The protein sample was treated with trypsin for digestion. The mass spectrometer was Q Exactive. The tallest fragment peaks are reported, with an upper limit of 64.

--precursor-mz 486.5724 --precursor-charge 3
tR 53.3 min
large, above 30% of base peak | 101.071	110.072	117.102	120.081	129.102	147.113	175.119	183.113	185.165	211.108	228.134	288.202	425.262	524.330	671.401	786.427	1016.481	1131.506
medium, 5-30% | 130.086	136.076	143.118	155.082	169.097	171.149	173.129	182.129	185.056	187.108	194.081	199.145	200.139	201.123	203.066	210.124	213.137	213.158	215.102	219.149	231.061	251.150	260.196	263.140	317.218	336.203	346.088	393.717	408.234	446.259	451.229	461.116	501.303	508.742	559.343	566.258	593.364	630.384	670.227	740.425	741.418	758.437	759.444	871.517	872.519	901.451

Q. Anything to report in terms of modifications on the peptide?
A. Nope.

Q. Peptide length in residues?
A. Residue count: 12.

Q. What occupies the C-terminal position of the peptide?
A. Arginine, i.e. R.

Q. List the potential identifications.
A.
  VQVDDDDFVHLR (almost certain)

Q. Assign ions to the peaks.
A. 101.071 -> imm(Q); 110.072 -> imm(H); 120.081 -> imm(F); 175.119 -> y1; 187.108 -> internal-VD-CO; 200.139 -> a2; 203.066 -> internal-DD-CO; 210.124 -> b2-H2O; 211.108 -> b2-NH3; 213.137 -> y3++; 215.102 -> internal-VD; 228.134 -> b2; 231.061 -> internal-DD; 251.150 -> internal-HL; 288.202 -> y2; 336.203 -> y5++; 346.088 -> internal-DDD; 393.717 -> y6++; 408.234 -> y3-NH3; 425.262 -> y3; 451.229 -> y7++; 461.116 -> internal-DDDD; 508.742 -> y8++; 524.330 -> y4; 566.258 -> y9++; 671.401 -> y5; 786.427 -> y6; 901.451 -> y7; 1016.481 -> y8; 1131.506 -> y9

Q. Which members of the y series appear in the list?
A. y1, y2, y3, y4, y5, y6, y7, y8 and y9.